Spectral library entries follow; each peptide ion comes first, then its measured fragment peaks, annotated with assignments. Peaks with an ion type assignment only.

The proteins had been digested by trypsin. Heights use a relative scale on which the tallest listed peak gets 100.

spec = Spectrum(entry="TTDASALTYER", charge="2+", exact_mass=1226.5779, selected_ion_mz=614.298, mz_values=np.array([102.057, 159.078, 203.103, 215.138, 270.108, 288.119, 300.123, 304.163, 318.130, 371.160, 389.165, 450.201, 467.226, 550.263, 568.273, 681.358, 752.396, 821.410, 839.427, 910.464, 1007.482, 1025.490, 1126.539]), intensity_values=np.array([14, 12, 24, 3, 2, 4, 23, 3, 17, 4, 3, 4, 9, 3, 28, 37, 43, 5, 74, 49, 9, 100, 6]), assignment=["imm. E", "internal-AS", "b2", "internal-LT", "internal-TDA-H2O", "internal-TDA", "b3-H2O", "y2", "b3", "b4-H2O", "b4", "y3-NH3", "y3", "y4-H2O", "y4", "y5", "y6", "y7-H2O", "y7", "y8", "y9-H2O", "y9", "y10"])
Match probability: 99%

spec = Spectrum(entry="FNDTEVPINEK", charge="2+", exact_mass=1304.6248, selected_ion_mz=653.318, mz_values=np.array([120.081, 234.123, 245.093, 259.134, 262.121, 276.157, 325.189, 346.127, 360.115, 373.173, 377.145, 390.198, 454.231, 600.337, 644.321, 699.407, 828.447, 929.492, 1044.524]), intensity_values=np.array([100, 4, 8, 18, 16, 4, 8, 4, 5, 5, 9, 18, 10, 94, 6, 24, 14, 16, 19]), assignment=["imm. F", "a2", "b2-NH3", "y2-NH3", "b2", "y2", "internal-PIN", "internal-DTE", "b3-NH3", "y3-NH3", "b3", "y3", "internal-PINE", "y5", "precursor-H2O 2+", "y6", "y7", "y8", "y9"])
Match probability: 99%

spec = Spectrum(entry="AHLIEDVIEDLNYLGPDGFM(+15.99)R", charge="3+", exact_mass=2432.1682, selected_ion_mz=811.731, mz_values=np.array([102.055, 110.071, 120.081, 136.075, 175.119, 209.103, 215.139, 243.135, 277.154, 322.184, 344.147, 435.272, 526.243, 564.314, 568.288, 641.278, 679.342, 731.352, 738.324, 778.411, 795.343, 844.430, 891.495, 908.431, 1007.491, 1020.535, 1071.501, 1121.540, 1135.560, 1185.549, 1362.699]), intensity_values=np.array([10, 8, 52, 56, 7, 15, 6, 7, 4, 19, 4, 8, 20, 8, 9, 11, 23, 76, 42, 73, 100, 32, 6, 37, 13, 17, 10, 14, 57, 12, 25]), assignment=["imm. E", "imm. H", "imm. F", "imm. Y", "y1", "b2", "internal-IE-CO", "internal-IE", "internal-YL", "b3", "internal-EDV", "b4", "y4", "b5", "b10 2+", "y5", "b6", "y7-CH4SO", "y6", "b7", "y7", "y8-CH4SO", "b8", "y8", "y9-CH4SO", "b9", "y9", "b20-NH3 2+", "b10", "y10", "b12"])
Match probability: 99%

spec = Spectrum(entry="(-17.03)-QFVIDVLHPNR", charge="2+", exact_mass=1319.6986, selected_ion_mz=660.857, mz_values=np.array([110.071, 120.081, 175.119, 185.164, 201.124, 213.160, 215.103, 229.119, 231.114, 259.108, 289.162, 318.683, 328.187, 330.181, 358.177, 386.215, 443.268, 465.249, 471.262, 505.262, 523.273, 586.286, 636.357, 685.356, 735.426, 850.454, 963.538, 1320.698]), intensity_values=np.array([14, 6, 11, 5, 3, 4, 2, 5, 4, 2, 4, 3, 22, 10, 32, 80, 9, 4, 17, 8, 73, 51, 51, 16, 35, 100, 43, 45]), assignment=["imm. H", "imm. F", "y1", "internal-VI-CO", "internal-ID-CO", "internal-VI", "internal-DV", "internal-ID", "a2", "b2", "y2", "y5 2+", "internal-VID", "a3", "b3", "y3", "a4", "internal-DVLH", "b4", "y4-H2O", "y4", "b5", "y5", "b6", "y6", "y7", "y8", "precursor"])
Match probability: 99%

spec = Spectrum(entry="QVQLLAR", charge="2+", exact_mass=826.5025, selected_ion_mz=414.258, mz_values=np.array([101.071, 158.091, 175.119, 200.139, 210.122, 214.155, 228.134, 242.151, 246.156, 339.169, 342.215, 359.240, 472.325, 583.358, 600.383, 699.450]), intensity_values=np.array([23, 4, 22, 31, 19, 2, 11, 4, 28, 28, 5, 41, 53, 29, 100, 13]), assignment=["a1", "y1-NH3", "y1", "a2", "b2-H2O", "internal-QL-CO", "b2", "internal-QL", "y2", "b3-NH3", "y3-NH3", "y3", "y4", "y5-NH3", "y5", "y6"])
Match probability: 98%